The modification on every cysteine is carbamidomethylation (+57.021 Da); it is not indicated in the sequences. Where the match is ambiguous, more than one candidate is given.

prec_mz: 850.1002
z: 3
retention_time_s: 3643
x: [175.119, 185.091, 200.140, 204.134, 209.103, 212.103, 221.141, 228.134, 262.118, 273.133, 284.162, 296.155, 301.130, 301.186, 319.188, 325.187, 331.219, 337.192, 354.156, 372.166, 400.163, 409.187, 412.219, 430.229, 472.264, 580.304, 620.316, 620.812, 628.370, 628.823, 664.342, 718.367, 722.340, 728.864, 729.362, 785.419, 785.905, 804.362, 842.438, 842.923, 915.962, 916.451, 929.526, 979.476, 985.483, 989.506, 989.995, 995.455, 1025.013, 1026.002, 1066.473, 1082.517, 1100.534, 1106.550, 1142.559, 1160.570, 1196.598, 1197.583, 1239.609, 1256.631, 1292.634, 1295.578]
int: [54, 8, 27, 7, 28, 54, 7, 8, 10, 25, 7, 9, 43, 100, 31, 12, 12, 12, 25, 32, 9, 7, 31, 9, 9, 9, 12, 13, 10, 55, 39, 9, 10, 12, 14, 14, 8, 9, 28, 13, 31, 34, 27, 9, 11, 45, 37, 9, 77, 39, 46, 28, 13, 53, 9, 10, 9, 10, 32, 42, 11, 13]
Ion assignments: nothing assigned
Candidates: no confident match
Neutral mass: 2547.279 Da

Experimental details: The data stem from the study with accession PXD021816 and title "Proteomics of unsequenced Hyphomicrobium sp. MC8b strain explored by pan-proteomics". Organism of origin: Hyphomicrobium sp. MC8b. The sample: strain: MC8b; material: cells; medium: mineral minimal medium; time: exponential phase; genome: PRJEB40967. Protease for the digest: trypsin. MS used: Q Exactive HF.